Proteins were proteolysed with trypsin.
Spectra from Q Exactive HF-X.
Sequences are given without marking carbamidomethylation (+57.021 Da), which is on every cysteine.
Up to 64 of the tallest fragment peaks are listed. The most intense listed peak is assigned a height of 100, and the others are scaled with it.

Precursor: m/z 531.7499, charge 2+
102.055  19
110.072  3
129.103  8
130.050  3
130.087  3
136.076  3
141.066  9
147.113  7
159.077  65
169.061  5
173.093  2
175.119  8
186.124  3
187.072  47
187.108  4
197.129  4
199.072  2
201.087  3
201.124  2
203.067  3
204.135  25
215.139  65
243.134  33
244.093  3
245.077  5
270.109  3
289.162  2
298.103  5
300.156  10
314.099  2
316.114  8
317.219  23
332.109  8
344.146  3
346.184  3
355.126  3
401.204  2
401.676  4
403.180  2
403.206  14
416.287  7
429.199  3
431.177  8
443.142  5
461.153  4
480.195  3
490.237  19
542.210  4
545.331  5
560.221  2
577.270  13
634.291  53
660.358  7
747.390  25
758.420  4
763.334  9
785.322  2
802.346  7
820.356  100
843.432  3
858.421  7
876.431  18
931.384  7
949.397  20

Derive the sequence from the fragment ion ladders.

The neutral mass of the precursor (m/z 531.7499, 2+) is 1061.485 Da.

y series (read from the C-terminus; start 19.018, water plus a proton):
y1 147.113: +128.095 = K
y2 204.135: +57.022 = G
y3 317.219: +113.084 = L/I
y4 416.287: +99.068 = V
y5 545.331: +129.044 = E
y6 660.358: +115.027 = D
y7 747.390: +87.032 = S
y8 876.431: +129.041 = E
Going from the last y ion to the whole peptide (MH+): 186.06 = a gap, perhaps W, or A + D, or E + G

b series, reading in from the N-terminus, initial value a proton (1.007):
b ion 187.072: +186.065 = a gap, perhaps W, or A + D, or E + G
b ion 316.114: +129.042 = E

That gives <gap 186.065>ESDEVLGK; these steps do not settle the rest. Each L may be isoleucine.

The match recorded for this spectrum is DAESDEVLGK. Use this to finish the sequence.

186.065: DA, 186.064 by calculation
Peptide mass: 1061.488 Da (calculated).

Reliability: near certain, 99%
Peak assignments: 102.055 = imm(E), 129.103 = y1-18, 130.087 = y1-17, 147.113 = y1, 159.077 = a2, 169.061 = b2-18, 186.124 = y2-18, 187.072 = b2, 187.108 = y2-17, 204.135 = y2, 298.103 = b3-18, 314.099 = int ESD-18, 316.114 = b3, 317.219 = y3, 332.109 = int ESD, 344.146 = int DEV, 416.287 = y4, 431.177 = int SDEV, 461.153 = int ESDE, 545.331 = y5, 660.358 = y6, 747.390 = y7, 858.421 = y8-18, 876.431 = y8